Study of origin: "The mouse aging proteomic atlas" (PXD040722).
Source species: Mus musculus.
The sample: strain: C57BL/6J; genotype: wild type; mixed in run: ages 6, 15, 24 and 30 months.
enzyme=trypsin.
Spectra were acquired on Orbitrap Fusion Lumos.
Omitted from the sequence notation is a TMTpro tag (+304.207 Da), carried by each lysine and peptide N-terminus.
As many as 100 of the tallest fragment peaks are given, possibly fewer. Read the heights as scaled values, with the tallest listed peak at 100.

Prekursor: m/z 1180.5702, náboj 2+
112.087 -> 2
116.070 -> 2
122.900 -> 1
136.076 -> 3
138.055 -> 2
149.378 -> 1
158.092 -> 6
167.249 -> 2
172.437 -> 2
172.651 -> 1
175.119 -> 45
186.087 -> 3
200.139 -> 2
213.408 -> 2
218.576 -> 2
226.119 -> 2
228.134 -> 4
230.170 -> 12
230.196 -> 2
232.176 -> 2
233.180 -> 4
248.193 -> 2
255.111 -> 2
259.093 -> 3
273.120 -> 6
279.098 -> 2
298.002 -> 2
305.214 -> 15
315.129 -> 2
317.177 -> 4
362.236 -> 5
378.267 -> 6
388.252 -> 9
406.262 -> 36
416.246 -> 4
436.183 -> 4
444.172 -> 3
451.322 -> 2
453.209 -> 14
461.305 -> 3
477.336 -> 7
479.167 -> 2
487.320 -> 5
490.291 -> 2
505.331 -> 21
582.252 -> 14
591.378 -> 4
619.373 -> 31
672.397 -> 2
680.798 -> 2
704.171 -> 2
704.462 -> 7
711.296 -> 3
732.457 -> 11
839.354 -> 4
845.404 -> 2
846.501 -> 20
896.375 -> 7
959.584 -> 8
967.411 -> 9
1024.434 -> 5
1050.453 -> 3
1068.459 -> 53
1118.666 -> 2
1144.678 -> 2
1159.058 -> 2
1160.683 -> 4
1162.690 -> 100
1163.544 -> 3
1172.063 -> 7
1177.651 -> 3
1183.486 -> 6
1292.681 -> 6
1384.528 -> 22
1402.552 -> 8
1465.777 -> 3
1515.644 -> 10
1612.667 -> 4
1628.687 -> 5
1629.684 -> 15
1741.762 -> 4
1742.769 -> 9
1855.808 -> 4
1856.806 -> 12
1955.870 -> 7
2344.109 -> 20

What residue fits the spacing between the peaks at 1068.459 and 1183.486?
The gap equals 115.027 and corresponds to aspartate (D), which has a residue mass of 115.027.

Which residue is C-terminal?
Arginine, written R.

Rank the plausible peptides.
{"TVNLNLW(+31.99)DTAGQEEYDR": 0.90}

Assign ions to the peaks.
112.09 [imm. R-NH3], 136.08 [imm. Y], 158.09 [y1-NH3], 175.12 [y1], 186.09 [int GQ], 200.14 [int NL-CO], 228.13 [int NL], 259.09 [int EE], 273.12 [y2-NH3], 279.10 [int YD], 305.21 [tag ion], 315.13 [int GQE], 378.27 [a1], 406.26 [b1], 436.18 [y3-NH3], 444.17 [int GQEE], 453.21 [y3], 477.34 [a2], 487.32 [b2-H2O], 505.33 [b2], 582.25 [y4], 591.38 [a3], 619.37 [b3], 704.46 [a4], 711.30 [y5], 732.46 [b4], 839.35 [y6], 846.50 [b5], 896.38 [y7], 959.58 [b6], 967.41 [y8], 1050.45 [y9-H2O], 1068.46 [y9], 1172.06 [precursor-NH3^2+], 1177.65 [b7], 1183.49 [y10], 1292.68 [b8], 1384.53 [y11-NH3], 1628.69 [y13], 1741.76 [y14], 1855.81 [y15]